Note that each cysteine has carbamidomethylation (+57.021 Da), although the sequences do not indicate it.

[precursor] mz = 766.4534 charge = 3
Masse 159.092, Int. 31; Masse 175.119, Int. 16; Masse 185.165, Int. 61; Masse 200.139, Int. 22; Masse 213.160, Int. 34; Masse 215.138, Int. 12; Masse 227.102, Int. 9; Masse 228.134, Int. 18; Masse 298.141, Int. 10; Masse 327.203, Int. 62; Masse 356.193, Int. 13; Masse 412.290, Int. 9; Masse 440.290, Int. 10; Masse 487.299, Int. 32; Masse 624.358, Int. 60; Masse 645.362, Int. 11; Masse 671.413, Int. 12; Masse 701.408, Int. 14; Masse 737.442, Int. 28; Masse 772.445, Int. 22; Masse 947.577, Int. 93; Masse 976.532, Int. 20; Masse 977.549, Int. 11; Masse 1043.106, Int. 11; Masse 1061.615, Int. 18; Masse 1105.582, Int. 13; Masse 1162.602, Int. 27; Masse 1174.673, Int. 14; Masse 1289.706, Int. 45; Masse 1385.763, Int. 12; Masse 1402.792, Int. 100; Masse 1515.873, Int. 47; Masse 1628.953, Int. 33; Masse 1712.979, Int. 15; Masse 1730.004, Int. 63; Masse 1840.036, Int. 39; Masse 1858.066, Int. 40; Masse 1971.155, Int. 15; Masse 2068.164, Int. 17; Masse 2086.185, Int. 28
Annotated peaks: y1 +R (175.119); y4 +AQL (487.299); y5 +H (624.358); y6 +L (737.442); y8 +PL (947.577); y9 +N (1061.615); y11 +NN (1289.706); y11 2+ (645.362); y12 +L (1402.792); y13 +I (1515.873); y14 +L (1628.953); y15 +T (1730.004); y16 +Q (1858.066); y17 +L (1971.155); y18 2+ +N (1043.106); b2 +LV (213.160); b3 +N (327.203); b4 +L (440.290); y12-NH3 (1385.763); y15-NH3 (1712.979); y18-NH3 (2068.164); a2 (185.165); a4 (412.290); NL-CO internal (200.139); TL internal (215.138); NL internal (228.134); NLQ internal (356.193)
Hits:
#1 LVNLQTLILNNNPLLHAQLR	near certain, 99%
PTMs: none; Error: +0.2 ppm; Intensity explained: 78%; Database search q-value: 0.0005; Source protein: Gelsolin-like domain-containing protein (NEMVEDRAFT_v1g192951, A7SS67); Species: Nematostella vectensis; Residues whose order the peaks leave open: L1-V2, P13-L14, A17-L19

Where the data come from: Derived from Nematostella vectensis. The peptides result from digestion with trypsin. Mass spectrometer used: Q Exactive. Processing: isotope clusters collapsed and converted to charge 1; other peaks left as measured.